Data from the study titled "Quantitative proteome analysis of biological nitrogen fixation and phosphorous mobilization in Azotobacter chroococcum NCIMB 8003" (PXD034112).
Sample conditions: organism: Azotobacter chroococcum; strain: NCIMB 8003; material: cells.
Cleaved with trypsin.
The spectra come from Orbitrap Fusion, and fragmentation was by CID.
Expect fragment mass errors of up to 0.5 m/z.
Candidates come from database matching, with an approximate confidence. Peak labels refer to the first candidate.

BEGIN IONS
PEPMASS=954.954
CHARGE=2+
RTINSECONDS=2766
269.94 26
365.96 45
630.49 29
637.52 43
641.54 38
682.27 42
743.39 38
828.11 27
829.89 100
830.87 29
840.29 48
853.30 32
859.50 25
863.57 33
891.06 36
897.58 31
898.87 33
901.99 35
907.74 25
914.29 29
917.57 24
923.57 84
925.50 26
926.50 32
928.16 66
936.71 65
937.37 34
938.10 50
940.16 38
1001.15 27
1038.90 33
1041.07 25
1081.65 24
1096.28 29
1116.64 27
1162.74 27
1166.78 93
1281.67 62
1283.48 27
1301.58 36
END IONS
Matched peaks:
682.27 y5
923.57 y7
1166.78 y10
1281.67 y11
641.54 y11++
829.89 y14++
898.87 y15++
743.39 b6
1081.65 b10-H2O
Likeliest peptide: LHDFDDGADLQHQLER [good]
Formula: C81H121N25O29; Matched intensity: 33%; Backbone bonds with an ion: 6 of 15; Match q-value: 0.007; Neutral mass: 1907.893 Da